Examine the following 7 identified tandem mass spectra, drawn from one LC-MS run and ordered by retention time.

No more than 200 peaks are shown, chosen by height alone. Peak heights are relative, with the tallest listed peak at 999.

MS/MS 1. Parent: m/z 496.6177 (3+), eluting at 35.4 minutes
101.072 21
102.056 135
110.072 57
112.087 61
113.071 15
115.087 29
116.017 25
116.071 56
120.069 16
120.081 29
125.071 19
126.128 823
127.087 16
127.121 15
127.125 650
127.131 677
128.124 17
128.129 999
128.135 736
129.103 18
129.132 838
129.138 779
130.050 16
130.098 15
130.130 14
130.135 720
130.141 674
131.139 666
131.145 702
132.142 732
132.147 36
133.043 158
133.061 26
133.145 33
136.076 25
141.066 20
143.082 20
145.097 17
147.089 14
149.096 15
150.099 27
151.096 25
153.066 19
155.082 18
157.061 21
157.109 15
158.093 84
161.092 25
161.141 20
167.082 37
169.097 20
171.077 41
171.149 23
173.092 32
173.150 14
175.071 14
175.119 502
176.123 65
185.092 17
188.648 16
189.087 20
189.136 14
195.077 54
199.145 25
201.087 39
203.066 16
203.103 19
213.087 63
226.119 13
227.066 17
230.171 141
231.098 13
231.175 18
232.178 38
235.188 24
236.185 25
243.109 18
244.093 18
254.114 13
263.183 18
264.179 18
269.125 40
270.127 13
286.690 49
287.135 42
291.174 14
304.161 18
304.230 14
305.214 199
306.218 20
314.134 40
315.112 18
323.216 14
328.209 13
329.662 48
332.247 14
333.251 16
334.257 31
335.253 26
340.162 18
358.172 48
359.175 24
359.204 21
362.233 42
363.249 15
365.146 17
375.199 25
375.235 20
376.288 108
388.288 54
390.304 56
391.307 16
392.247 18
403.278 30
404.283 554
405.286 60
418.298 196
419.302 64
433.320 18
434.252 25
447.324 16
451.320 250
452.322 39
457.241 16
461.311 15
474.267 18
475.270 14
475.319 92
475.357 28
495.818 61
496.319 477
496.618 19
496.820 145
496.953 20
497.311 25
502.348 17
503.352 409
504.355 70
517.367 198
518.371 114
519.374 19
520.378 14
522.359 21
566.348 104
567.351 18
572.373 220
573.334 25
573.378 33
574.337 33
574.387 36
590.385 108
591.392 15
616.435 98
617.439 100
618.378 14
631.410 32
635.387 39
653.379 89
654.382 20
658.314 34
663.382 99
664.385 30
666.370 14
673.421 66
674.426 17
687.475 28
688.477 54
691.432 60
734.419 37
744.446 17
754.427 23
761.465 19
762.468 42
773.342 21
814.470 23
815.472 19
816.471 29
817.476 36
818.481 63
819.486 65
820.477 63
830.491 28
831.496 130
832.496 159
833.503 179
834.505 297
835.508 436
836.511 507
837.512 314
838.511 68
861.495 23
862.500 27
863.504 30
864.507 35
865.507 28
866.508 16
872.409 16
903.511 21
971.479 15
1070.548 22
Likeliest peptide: [TMTpro]-VVC[Carbamidomethyl]ATSDK[TMTpro] - firm
PTMs: a TMTpro tag on the N-terminus, carbamidomethylation on C3 and a TMTpro tag on K8
Calculated mass: 1486.8311 Da
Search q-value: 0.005
Peaks accounted for:
ion	m/z
y1	451.320
y2	566.348
y3	653.379
y4	754.427
b1	404.283
b2	503.352
b3	663.382
b4	734.419
a1	376.288
a2	475.357
a3	635.387
parent 3+	496.618
Imm-C(cam)	133.043
tag ion	305.214
tag reporter	126.128
tag reporter	127.121
tag reporter	127.125
tag reporter	127.131
tag reporter	128.124
tag reporter	128.129
tag reporter	128.135
tag reporter	129.132
tag reporter	129.138
tag reporter	130.130
tag reporter	130.135
tag reporter	130.141
tag reporter	131.139
tag reporter	131.145
tag reporter	132.142
tag reporter	132.147
tag reporter	133.145
tag ion M+1	306.218
b1 M+1	405.286
y1 M+1	452.322
parent 3+ M+1	496.953
b2 M+1	504.355
y2 M+1	567.351
y3 M+1	654.382
b3 M+1	664.385

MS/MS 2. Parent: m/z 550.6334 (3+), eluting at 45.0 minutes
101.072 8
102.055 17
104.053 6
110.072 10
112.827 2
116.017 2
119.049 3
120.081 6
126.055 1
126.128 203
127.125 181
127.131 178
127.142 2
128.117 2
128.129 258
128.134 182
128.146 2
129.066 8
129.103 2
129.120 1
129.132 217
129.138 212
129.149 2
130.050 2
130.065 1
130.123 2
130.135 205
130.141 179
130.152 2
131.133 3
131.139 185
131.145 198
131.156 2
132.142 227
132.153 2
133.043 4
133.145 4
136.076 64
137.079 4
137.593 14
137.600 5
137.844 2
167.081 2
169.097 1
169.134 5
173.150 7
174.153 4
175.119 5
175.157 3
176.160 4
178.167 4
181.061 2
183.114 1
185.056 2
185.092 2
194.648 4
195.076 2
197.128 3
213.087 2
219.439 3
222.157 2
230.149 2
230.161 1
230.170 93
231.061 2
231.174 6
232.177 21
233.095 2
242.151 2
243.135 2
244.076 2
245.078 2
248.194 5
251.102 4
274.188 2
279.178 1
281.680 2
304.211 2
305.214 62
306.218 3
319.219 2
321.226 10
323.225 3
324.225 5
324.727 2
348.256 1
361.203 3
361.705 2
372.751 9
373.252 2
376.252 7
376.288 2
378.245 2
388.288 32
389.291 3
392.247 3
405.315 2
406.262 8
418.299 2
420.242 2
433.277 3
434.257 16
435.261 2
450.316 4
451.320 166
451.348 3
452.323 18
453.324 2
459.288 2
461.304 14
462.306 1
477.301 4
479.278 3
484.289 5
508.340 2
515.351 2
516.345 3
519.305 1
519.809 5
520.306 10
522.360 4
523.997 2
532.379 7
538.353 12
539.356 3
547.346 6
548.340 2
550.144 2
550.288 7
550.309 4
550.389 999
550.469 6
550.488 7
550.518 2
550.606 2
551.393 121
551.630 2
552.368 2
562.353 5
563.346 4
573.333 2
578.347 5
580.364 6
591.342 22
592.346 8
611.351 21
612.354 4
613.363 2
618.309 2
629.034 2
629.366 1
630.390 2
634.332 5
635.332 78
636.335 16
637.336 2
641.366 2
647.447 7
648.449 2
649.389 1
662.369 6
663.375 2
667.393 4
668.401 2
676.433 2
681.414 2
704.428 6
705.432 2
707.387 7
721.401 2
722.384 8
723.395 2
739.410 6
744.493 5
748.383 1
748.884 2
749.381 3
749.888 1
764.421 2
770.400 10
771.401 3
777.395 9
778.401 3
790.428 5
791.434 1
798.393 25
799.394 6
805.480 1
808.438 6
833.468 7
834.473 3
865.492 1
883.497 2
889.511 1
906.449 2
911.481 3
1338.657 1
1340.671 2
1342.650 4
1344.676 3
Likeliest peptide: [TMTpro]-TNDYLQC[Carbamidomethyl]K[TMTpro] - firm
PTMs: a TMTpro tag on the N-terminus, carbamidomethylation on C7 and a TMTpro tag on K8
Calculated mass: 1648.8740 Da
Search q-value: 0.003
Peaks accounted for:
ion	m/z
y1	451.320
y2	611.351
y3	739.410
b1	406.262
b2	520.306
b3	635.332
b4	798.393
b5	911.481
y3-H2O	721.401
y3-NH3	722.384
b3-NH3	618.309
a4	770.400
Imm-Q	101.072
Imm-C(cam)	133.043
Imm-Y	136.076
tag ion	305.214
tag reporter	126.128
tag reporter	127.125
tag reporter	127.131
tag reporter	128.129
tag reporter	128.134
tag reporter	129.132
tag reporter	129.138
tag reporter	130.135
tag reporter	130.141
tag reporter	131.133
tag reporter	131.139
tag reporter	131.145
tag reporter	132.142
tag reporter	132.153
tag reporter	133.145
Imm-Y M+1	137.079
tag ion M+1	306.218
y1 M+1	452.323
y1 M+2	453.324
y2 M+1	612.354
y2 M+2	613.363
b3 M+1	636.335
b3 M+2	637.336
a4 M+1	771.401
b4 M+1	799.394

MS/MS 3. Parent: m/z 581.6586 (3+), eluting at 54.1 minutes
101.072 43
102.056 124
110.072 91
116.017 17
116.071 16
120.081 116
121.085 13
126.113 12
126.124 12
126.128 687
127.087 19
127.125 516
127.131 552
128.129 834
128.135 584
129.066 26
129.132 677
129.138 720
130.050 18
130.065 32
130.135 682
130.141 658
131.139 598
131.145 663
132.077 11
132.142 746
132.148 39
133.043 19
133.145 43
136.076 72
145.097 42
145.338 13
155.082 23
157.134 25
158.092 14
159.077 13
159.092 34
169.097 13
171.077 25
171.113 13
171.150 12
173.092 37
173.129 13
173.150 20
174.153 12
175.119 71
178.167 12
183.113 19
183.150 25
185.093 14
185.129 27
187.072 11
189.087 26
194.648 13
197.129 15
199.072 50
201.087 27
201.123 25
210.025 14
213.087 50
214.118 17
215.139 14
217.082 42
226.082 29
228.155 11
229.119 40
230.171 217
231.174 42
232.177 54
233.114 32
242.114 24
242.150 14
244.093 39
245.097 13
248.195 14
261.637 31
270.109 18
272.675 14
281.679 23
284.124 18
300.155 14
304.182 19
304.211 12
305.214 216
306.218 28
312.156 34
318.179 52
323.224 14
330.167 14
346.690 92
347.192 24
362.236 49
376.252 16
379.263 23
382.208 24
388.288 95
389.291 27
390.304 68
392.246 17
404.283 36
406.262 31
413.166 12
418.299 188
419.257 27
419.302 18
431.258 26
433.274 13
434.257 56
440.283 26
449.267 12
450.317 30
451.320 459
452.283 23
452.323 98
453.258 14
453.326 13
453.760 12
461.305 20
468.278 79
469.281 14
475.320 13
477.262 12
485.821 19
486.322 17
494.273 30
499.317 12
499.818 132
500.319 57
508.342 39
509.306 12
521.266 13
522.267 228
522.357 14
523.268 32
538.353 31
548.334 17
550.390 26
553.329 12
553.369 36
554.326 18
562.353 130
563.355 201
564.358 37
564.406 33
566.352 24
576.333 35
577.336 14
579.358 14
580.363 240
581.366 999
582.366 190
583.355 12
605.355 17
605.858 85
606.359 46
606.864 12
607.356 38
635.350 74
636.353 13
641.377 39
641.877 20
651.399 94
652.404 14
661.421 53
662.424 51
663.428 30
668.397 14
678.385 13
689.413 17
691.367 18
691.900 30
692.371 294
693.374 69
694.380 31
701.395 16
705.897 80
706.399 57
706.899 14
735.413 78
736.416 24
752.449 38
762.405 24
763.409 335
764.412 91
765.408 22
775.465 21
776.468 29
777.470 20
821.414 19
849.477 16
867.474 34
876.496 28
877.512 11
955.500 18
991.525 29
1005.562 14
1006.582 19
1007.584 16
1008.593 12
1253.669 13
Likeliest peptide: [TMTpro]-GC[Carbamidomethyl]LGALDTAEK[TMTpro] - firm
PTMs: a TMTpro tag on the N-terminus, carbamidomethylation on C2 and a TMTpro tag on K11
Calculated mass: 1741.9530 Da
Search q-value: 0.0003
Peaks accounted for:
ion	m/z
y1	451.320
y3	651.399
y4	752.449
y5	867.474
y10 2+	691.367
b1	362.236
b2	522.267
b3	635.350
b4	692.371
b5	763.409
b6	876.496
b7	991.525
y2-H2O	562.353
y2-H2O 2+	281.679
a2	494.273
a5	735.413
internal LGA	242.150
internal ALD	300.155
internal LDT-H2O	312.156
internal LDT	330.167
Imm-E	102.056
Imm-C(cam)	133.043
tag ion	305.214
tag reporter	126.124
tag reporter	126.128
tag reporter	127.125
tag reporter	127.131
tag reporter	128.129
tag reporter	128.135
tag reporter	129.132
tag reporter	129.138
tag reporter	130.135
tag reporter	130.141
tag reporter	131.139
tag reporter	131.145
tag reporter	132.142
tag reporter	132.148
tag reporter	133.145
tag ion M+1	306.218
y1 M+1	452.323
y1 M+2	453.326
b2 M+1	523.268
b3 M+1	636.353
y3 M+1	652.404
b4 M+1	693.374
b4 M+2	694.380
a5 M+1	736.416
b5 M+1	764.412

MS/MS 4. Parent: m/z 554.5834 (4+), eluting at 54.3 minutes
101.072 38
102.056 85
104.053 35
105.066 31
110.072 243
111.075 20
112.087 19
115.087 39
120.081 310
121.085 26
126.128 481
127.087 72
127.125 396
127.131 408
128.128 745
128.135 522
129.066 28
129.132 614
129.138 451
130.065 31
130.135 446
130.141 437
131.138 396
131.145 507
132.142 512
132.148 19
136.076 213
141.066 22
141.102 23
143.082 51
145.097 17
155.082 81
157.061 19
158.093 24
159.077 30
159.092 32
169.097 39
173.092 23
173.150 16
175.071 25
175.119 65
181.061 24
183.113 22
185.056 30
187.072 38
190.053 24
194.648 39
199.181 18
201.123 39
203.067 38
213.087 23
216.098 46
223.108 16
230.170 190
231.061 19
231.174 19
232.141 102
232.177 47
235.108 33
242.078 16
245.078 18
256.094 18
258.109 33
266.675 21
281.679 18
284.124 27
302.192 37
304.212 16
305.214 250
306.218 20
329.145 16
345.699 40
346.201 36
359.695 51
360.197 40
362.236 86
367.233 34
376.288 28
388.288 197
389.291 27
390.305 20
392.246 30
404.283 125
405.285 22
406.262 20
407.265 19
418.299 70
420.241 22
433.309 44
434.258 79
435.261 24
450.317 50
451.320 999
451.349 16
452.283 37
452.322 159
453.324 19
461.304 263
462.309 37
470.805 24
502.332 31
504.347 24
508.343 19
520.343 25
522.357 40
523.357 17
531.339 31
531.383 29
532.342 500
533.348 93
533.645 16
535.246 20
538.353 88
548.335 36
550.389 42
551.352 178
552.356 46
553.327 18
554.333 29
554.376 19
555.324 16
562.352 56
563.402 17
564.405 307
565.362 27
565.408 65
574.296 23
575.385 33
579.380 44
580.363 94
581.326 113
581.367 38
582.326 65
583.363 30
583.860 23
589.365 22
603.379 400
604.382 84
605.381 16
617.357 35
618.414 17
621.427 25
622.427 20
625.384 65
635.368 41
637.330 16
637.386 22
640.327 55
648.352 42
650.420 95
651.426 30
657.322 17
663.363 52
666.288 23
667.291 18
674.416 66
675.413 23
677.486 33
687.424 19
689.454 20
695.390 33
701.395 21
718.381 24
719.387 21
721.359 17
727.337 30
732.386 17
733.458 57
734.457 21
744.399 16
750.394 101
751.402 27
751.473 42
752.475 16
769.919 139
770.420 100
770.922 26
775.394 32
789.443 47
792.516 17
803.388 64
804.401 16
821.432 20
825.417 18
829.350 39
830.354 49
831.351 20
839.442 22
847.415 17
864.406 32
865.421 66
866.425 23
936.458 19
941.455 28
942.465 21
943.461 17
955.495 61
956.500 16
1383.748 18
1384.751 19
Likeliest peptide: [TMTpro]-GVAAADSK[TMTpro]DDLLK[TMTpro] - firm
PTMs: a TMTpro tag on the N-terminus, a TMTpro tag on K8 and a TMTpro tag on K13
Calculated mass: 2214.3041 Da
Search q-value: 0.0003
Peaks accounted for:
ion	m/z
y1	451.320
y2	564.405
y3	677.486
y4	792.516
b1	362.236
b2	461.304
b3	532.342
b4	603.379
b5	674.416
b6	789.443
b10 2+	769.919
a2	433.309
a3	504.347
a4	575.385
internal AAD	258.109
internal AAAD	329.145
internal DSK[TMTpro]-H2O	617.357
internal DSK[TMTpro]	635.368
internal K[TMTpro]DD	663.363
internal DSK[TMTpro]D	750.394
tag ion	305.214
tag reporter	126.128
tag reporter	127.125
tag reporter	127.131
tag reporter	128.128
tag reporter	128.135
tag reporter	129.132
tag reporter	129.138
tag reporter	130.135
tag reporter	130.141
tag reporter	131.138
tag reporter	131.145
tag reporter	132.142
tag reporter	132.148
tag ion M+1	306.218
y1 M+1	452.322
y1 M+2	453.324
b2 M+1	462.309
b3 M+1	533.348
y2 M+1	565.408
b4 M+1	604.382
b4 M+2	605.381
internal DSK[TMTpro]D M+1	751.402
b10 2+ M+1	770.420
b10 2+ M+2	770.922
Likely co-fragmented peptide: [TMTpro]-EFHIYMTSDGR (3+), giving y1 175.119, y2 232.141, y5 535.246, b2 581.326, y6 666.288, b3 718.381, y7 829.350

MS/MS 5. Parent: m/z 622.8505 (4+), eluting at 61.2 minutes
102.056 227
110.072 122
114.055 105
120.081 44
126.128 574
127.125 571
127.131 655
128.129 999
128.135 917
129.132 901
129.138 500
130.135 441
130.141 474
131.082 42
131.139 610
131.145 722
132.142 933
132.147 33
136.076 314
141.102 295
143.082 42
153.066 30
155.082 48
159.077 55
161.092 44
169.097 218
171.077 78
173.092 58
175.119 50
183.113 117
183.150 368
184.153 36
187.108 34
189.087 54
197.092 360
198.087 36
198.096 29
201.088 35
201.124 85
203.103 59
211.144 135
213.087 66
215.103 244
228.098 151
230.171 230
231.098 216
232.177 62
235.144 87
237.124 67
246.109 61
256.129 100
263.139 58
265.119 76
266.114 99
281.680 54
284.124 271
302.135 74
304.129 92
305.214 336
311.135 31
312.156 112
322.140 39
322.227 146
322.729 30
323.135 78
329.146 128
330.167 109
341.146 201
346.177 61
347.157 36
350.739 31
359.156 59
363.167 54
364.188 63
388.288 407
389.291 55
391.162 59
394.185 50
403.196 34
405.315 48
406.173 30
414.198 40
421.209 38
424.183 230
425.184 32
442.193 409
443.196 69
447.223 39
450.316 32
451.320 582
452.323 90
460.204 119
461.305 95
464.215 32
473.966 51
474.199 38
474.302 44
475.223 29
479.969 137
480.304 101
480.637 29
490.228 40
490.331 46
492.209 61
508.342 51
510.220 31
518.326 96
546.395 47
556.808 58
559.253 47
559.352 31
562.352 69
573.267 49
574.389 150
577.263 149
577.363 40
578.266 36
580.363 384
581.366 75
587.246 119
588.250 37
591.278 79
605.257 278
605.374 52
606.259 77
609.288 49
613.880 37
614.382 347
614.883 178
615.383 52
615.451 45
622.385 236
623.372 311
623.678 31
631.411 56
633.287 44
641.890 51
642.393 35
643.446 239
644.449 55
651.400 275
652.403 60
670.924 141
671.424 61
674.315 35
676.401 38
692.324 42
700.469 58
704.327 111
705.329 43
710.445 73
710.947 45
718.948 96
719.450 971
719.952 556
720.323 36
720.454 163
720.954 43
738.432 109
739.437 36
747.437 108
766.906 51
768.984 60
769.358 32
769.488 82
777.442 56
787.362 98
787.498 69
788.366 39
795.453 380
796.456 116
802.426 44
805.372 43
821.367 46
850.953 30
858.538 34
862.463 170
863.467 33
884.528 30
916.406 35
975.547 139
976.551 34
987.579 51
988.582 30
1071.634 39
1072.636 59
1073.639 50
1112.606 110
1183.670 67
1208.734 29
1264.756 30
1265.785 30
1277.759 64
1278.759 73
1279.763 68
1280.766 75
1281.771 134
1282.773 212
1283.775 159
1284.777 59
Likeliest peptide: [Acetyl]-ATSGTYVTEVPLK[TMTpro]GSAEK[TMTpro] - firm
PTMs: acetylation on the N-terminus, a TMTpro tag on K13 and a TMTpro tag on K18
Calculated mass: 2487.3718 Da
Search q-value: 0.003
Peaks accounted for:
ion	m/z
y1	451.320
y2	580.363
y3	651.400
y4	738.432
y5	795.453
y6 2+	614.382
y7 2+	670.924
y8 2+	719.450
y8 3+	479.969
y9 2+	768.984
b1	114.055
b2	215.103
b3	302.135
b4	359.156
b5	460.204
y2-H2O	562.352
y2-H2O 2+	281.680
y5-H2O	777.442
y6-H2O 2+	605.374
y8-H2O 2+	710.445
b2-H2O	197.092
b3-H2O	284.124
b4-H2O	341.146
b5-H2O	442.193
b6-H2O	605.257
b7-H2O	704.327
b8-H2O	805.372
a2	187.108
internal GT-CO	131.082
internal GT	159.077
internal TS-CO	161.092
internal TS-H2O	171.077
internal AE-CO	173.092
internal VT-H2O	183.113
internal PL-CO	183.150
internal TS	189.087
internal AE	201.088
internal VT	201.124
internal TE-CO	203.103
internal PL	211.144
internal TE-H2O	213.087
internal TSG-H2O	228.098
internal TE	231.098
internal YV-CO	235.144
internal TY-CO	237.124
internal TSG	246.109
internal YV	263.139
internal TY	265.119
internal GTY-H2O	304.129
internal VTE-H2O	312.156
internal GTY	322.140
internal VTE	330.167
internal TYV-H2O	346.177
internal TSGT	347.157
internal TYV	364.188
internal GTYV	421.209
internal K[TMTpro]G	490.331
internal LK[TMTpro]	546.395
internal K[TMTpro]GS-H2O	559.352
internal K[TMTpro]GS	577.363
internal PLK[TMTpro]	643.446
internal PLK[TMTpro]G	700.469
internal PLK[TMTpro]GS	787.498
internal PLK[TMTpro]GSA	858.538
Imm-E	102.056
Imm-Y	136.076
tag ion	305.214
tag reporter	126.128
tag reporter	127.125
tag reporter	127.131
tag reporter	128.129
tag reporter	128.135
tag reporter	129.132
tag reporter	129.138
tag reporter	130.135
tag reporter	130.141
tag reporter	131.139
tag reporter	131.145
tag reporter	132.142
tag reporter	132.147
internal PL-CO M+1	184.153
b2-H2O M+1	198.096
b5-H2O M+1	443.196
y1 M+1	452.323
y8 3+ M+1	480.304
y8 3+ M+2	480.637
y2 M+1	581.366
b6-H2O M+1	606.259
y6 2+ M+1	614.883
y6 2+ M+2	615.383
internal PLK[TMTpro] M+1	644.449
y3 M+1	652.403
y7 2+ M+1	671.424
b7-H2O M+1	705.329
y8-H2O 2+ M+1	710.947
y8 2+ M+1	719.952
y8 2+ M+2	720.454
y8 2+ M+3	720.954
y4 M+1	739.437
y9 2+ M+1	769.488
y5 M+1	796.456

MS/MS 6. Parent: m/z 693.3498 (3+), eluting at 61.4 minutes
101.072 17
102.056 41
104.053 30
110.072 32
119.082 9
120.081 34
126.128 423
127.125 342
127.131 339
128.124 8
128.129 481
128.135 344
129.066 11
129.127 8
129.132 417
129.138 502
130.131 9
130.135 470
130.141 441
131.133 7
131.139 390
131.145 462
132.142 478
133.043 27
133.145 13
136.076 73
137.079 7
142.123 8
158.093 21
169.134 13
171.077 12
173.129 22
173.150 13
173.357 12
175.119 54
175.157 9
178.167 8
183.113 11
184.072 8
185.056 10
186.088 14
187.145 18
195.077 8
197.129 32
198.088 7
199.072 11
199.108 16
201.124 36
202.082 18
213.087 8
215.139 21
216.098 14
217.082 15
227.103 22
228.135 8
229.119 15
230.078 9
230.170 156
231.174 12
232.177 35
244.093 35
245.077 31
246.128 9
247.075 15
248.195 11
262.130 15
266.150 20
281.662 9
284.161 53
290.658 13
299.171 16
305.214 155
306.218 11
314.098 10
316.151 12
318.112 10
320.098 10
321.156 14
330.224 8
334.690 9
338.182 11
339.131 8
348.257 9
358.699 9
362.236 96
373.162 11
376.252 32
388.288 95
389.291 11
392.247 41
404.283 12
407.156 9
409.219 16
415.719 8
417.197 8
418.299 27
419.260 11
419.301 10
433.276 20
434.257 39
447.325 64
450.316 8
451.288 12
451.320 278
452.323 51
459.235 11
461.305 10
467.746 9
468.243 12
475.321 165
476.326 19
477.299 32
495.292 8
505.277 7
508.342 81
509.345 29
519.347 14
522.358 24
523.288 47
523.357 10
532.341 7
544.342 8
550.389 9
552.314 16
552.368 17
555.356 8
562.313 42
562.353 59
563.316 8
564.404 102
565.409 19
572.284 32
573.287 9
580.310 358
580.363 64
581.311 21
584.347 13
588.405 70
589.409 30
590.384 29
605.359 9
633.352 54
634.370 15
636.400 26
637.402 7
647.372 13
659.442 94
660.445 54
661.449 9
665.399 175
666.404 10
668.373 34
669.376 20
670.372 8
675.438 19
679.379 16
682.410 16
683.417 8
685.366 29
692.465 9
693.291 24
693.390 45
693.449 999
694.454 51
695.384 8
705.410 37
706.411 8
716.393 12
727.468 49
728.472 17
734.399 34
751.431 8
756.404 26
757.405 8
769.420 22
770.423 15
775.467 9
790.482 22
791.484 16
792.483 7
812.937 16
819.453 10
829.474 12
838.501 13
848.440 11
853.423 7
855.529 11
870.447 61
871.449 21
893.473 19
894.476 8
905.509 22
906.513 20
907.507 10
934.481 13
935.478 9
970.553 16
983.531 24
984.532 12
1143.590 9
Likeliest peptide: [TMTpro]-EQATNSC[Carbamidomethyl]INALYAYR - good
PTMs: a TMTpro tag on the N-terminus and carbamidomethylation on C7
Calculated mass: 2077.0223 Da
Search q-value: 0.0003
Peaks accounted for:
ion	m/z
y1	175.119
y2	338.182
y3	409.219
y4	572.284
y5	685.366
y6	756.404
y7	870.447
y8	983.531
b1	434.257
b2	562.313
b3	633.352
b4	734.399
b5	848.440
y1-NH3	158.093
y2-NH3	321.156
y7-NH3	853.423
b4-H2O	716.393
a3	605.359
Imm-Q	101.072
Imm-E	102.056
Imm-C(cam)	133.043
Imm-Y	136.076
tag ion	305.214
tag reporter	126.128
tag reporter	127.125
tag reporter	127.131
tag reporter	128.124
tag reporter	128.129
tag reporter	128.135
tag reporter	129.127
tag reporter	129.132
tag reporter	129.138
tag reporter	130.131
tag reporter	130.135
tag reporter	130.141
tag reporter	131.133
tag reporter	131.139
tag reporter	131.145
tag reporter	132.142
tag reporter	133.145
Imm-Y M+1	137.079
tag ion M+1	306.218
b2 M+1	563.316
y4 M+1	573.287
y6 M+1	757.405
y7 M+1	871.449
y8 M+1	984.532
Likely co-fragmented peptide: [TMTpro]-GILAMDESNATC[Carbamidomethyl]GK[TMTpro] (3+), giving y1 451.320, b2 475.321, y2 508.342, b3 588.405, b4 659.442, y3 668.373, y4 769.420, b5 790.482, b6 905.509

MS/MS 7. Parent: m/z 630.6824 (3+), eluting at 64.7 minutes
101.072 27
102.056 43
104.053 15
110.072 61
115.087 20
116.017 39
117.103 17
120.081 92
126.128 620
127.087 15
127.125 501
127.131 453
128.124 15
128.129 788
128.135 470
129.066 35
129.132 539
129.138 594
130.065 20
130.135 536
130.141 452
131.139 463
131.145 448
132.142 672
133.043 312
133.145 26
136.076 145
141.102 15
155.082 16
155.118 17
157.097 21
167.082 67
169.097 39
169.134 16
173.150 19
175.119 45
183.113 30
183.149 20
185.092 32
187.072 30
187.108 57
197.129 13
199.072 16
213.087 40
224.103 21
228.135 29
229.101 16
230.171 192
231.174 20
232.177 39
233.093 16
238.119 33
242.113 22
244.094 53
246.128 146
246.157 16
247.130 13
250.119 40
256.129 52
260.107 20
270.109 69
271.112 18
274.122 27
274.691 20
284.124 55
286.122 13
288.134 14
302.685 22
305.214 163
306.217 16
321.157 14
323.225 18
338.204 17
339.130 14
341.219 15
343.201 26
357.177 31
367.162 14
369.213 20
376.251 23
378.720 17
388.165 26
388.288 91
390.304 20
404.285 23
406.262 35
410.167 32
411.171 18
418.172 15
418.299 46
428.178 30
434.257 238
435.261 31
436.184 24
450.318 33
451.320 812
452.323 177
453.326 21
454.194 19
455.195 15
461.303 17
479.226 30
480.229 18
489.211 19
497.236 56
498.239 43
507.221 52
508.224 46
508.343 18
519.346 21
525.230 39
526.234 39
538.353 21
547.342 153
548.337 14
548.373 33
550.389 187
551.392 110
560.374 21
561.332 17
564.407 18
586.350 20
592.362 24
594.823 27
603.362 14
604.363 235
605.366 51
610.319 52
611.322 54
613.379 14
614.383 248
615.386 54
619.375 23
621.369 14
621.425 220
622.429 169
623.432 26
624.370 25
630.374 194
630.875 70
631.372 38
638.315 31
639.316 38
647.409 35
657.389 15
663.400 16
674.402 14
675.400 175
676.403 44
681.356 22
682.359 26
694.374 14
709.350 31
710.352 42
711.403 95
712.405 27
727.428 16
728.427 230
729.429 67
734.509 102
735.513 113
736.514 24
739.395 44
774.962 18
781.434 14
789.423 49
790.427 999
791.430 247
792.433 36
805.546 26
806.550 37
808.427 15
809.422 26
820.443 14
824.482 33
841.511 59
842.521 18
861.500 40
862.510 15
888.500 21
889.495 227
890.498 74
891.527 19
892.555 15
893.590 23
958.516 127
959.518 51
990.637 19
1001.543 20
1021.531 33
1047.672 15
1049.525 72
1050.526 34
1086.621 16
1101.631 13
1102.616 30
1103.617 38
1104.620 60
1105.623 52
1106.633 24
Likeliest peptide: [TMTpro]-ELGADVC[Carbamidomethyl]INYK[TMTpro] - firm
PTMs: a TMTpro tag on the N-terminus, carbamidomethylation on C7 and a TMTpro tag on K11
Calculated mass: 1889.0214 Da
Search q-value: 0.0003
Peaks accounted for:
ion	m/z
y1	451.320
y2	614.383
y3	728.427
y4	841.511
y5	1001.543
b1	434.257
b2	547.342
b3	604.363
b4	675.400
b5	790.427
b6	889.495
b7	1049.525
y3-NH3	711.403
y4-NH3	824.482
b3-H2O	586.350
b4-H2O	657.389
a1	406.262
a2	519.346
a4	647.409
a6	861.500
a7	1021.531
internal GA-CO	101.072
internal GA	129.066
internal AD	187.072
internal IN	228.135
internal GAD	244.094
internal C[Carbamidomethyl]I-CO	246.128
internal VC[Carbamidomethyl]	260.107
internal C[Carbamidomethyl]I	274.122
internal LGAD	357.177
internal C[Carbamidomethyl]IN	388.165
Imm-E	102.056
Imm-C(cam)	133.043
Imm-Y	136.076
tag ion	305.214
tag reporter	126.128
tag reporter	127.125
tag reporter	127.131
tag reporter	128.124
tag reporter	128.129
tag reporter	128.135
tag reporter	129.132
tag reporter	129.138
tag reporter	130.135
tag reporter	130.141
tag reporter	131.139
tag reporter	131.145
tag reporter	132.142
tag reporter	133.145
internal C[Carbamidomethyl]I-CO M+1	247.130
tag ion M+1	306.217
b1 M+1	435.261
y1 M+1	452.323
y1 M+2	453.326
b3 M+1	605.366
y2 M+1	615.386
b4 M+1	676.403
y3-NH3 M+1	712.405
y3 M+1	729.429
b5 M+1	791.430
b5 M+2	792.433
y4 M+1	842.521
a6 M+1	862.510
b6 M+1	890.498
b7 M+1	1050.526

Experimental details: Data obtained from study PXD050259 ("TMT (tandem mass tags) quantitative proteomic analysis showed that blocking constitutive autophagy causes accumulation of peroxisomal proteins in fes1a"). The sample was prepared from Arabidopsis thaliana. The sample: material: seedlings; medium: MS solid medium. Proteins were cut into peptides with trypsin. Setup: Q Exactive HF, HCD.